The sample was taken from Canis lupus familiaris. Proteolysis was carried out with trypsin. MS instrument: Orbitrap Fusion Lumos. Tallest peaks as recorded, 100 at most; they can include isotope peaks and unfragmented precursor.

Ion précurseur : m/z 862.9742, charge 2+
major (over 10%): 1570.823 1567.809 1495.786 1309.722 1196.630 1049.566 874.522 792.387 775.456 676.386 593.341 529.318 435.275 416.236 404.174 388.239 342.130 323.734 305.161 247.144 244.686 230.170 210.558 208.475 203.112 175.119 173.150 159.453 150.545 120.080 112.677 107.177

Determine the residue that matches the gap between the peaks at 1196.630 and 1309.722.
The interval measures 113.092 and matches leucine or isoleucine (L/I), residue mass 113.084.

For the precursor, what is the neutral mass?
1723.934 Da, which is the difference m/z − 1.00728 multiplied by 2.

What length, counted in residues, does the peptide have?
The peptide is 13 residues long.

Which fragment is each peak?
y(1) +R = 175.119, y(3) +IF = 435.275, y(5) +TG = 593.341, y(9) = 1049.566, y(10) +F = 1196.630, y(11) +L = 1309.722, b(2) +[+229.1629]-GE = 416.236, b(3) +L = 529.318, b(4) +F = 676.386, b(5) +V = 775.456, b(6) +V = 874.522, y(2)-NH3 = 305.161, a(2) = 388.239, internal-FV = 247.144, immonium F = 120.080, intact tag = 230.170

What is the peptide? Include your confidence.
[+229.1629]-GELFVVEETGIFR (prob. 0.99)

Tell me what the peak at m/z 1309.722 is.
Peak m/z 1309.722 -> y(11): the last 11 residues (LFVVEETGIFR), charge 1+.

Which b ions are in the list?
b2, b3, b4, b5 and b6.

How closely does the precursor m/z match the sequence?
Calc. m/z 862.9747, error -0.5 ppm.

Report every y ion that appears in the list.
y1, y3, y5, y9, y10 and y11.